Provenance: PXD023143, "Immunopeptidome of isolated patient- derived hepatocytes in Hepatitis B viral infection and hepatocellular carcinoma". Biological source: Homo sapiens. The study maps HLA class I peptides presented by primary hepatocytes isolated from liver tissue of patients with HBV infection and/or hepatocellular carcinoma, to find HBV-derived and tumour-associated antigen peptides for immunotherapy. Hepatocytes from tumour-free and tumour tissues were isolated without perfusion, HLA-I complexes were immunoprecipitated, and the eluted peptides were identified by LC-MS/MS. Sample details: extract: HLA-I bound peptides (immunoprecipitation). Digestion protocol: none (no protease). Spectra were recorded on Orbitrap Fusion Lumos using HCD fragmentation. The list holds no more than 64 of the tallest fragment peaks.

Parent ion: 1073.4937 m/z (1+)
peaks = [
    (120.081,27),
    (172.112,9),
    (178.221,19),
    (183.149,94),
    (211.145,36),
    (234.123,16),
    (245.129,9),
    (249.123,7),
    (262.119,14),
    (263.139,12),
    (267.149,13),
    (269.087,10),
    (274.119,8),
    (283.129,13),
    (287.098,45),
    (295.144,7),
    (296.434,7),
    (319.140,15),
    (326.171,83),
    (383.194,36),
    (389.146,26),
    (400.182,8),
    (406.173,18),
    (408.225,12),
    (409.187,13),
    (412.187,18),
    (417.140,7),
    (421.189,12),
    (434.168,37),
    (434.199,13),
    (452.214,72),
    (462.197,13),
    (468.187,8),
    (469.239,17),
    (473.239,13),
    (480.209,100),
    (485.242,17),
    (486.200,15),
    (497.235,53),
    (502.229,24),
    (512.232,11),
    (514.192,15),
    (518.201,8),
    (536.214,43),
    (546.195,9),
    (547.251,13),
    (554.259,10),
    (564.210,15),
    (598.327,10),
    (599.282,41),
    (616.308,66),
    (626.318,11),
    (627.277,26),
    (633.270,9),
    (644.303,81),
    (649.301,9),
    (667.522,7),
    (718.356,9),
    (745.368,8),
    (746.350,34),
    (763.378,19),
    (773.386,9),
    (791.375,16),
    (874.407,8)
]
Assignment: PIDGNFFTY (0.99)
Molecular formula: C52H68N10O15; Intensity explained: 55%; Backbone bonds with an ion: 6 of 8; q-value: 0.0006; Protein: Aldehyde dehydrogenase 1A1 (ALDH1A1, P00352); Species: Homo sapiens; Precursor neutral mass: 1072.486 Da
Fragment annotation: immonium F (120.081) | a2 (183.149) | b2 (211.145) | y2 (283.129) | int(DGN) (287.098) | int(GNF) (319.140) | b3 (326.171) | b4 (383.194) | int(IDGN) (400.182) | int(NFF) (409.187) | y3-H2O (412.187) | int(DGNF) (434.168) | a5 (469.239) | b5-NH3 (480.209) | b5 (497.235) | a6 (616.308) | b6-NH3 (627.277) | b6 (644.303) | a7 (763.378) | b7 (791.375) | b8-H2O (874.407)